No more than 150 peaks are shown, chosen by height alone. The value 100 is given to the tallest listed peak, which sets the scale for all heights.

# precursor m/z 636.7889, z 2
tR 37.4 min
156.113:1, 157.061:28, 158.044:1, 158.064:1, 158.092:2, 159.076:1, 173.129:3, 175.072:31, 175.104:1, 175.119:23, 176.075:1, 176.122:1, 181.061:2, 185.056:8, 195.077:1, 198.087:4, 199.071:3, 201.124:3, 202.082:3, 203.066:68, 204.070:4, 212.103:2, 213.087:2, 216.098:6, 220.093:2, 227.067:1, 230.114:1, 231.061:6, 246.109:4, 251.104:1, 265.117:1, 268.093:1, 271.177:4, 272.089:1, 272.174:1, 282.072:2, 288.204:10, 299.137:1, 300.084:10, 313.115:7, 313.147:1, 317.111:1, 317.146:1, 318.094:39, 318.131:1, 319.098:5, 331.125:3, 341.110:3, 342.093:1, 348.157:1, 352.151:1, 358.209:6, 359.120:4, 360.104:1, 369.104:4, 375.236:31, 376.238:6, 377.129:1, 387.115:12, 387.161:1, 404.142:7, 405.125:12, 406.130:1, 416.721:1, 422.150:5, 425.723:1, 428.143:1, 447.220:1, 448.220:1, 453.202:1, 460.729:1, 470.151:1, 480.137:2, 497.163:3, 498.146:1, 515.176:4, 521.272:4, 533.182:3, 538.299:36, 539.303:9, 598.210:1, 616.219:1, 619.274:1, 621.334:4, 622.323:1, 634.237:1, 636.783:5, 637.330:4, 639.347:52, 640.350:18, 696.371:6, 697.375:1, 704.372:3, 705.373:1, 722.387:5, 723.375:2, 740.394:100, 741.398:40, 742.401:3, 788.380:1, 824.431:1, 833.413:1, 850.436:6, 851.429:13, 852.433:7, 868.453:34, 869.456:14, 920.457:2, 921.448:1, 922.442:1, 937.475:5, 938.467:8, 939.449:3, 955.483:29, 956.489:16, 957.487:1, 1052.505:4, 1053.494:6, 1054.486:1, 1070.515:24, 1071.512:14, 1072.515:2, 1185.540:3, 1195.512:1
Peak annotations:
y6	740.394
b2	203.066
y5	639.347
y6+i	741.398
b3	318.094
y4	538.299
y7	868.453
y3	375.236
a2	175.072
y8	955.483
y9	1070.515
y1	175.119
y5+i	640.350
y8+i	956.489
y9+i	1071.512
y7+i	869.456
y7-17	851.429
b4-18	387.115
b4	405.125
y2	288.204
b3-18	300.084
y4+i	539.303
y8-17	938.467
b2-18	185.056
y7-17+i	852.433
int(DSQ-18)	313.115
y7-18	850.436
y9-17	1053.494
y3+i	376.238
y3-17	358.209
int(DD)	231.061
int(SQ)	216.098
y6-18	722.387
b3+i	319.098
y8-18	937.475
y9-18	1052.505
b5-18	515.176
b2+i	204.070
y4-17	521.272
int(SQ-18)	198.087
y5-18	621.334
y2-17	271.177
int(DSQ)	331.125
int(SI)	201.124
y6+2i	742.401
int(SI-28)	173.129
y10	1185.540
b5	533.182
y6-17	723.375
y1-17	158.092
int(QT-18)	212.103
y9+2i	1072.515
int(QT)	230.114
a2+i	176.075
b4+i	406.130
int(SQT)	317.146
int(SQT-18)	299.137
b6-18	616.219
y7-18^2	425.723
b6	634.237
int(TTYS)	453.202
a4	377.129
y8+2i	957.487
int(YS)	251.104
y5-17	622.323
y1+i	176.122
int(TYS)	352.151
int(TY)	265.117
Candidate: SDDSQTTYSIR
Est. probability: 0.99
Calculated mass: 1271.5630 Da | Error: +0.2 ppm | Observed mass: 1271.563 Da

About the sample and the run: The peptides result from digestion with trypsin. MS instrument: Q Exactive.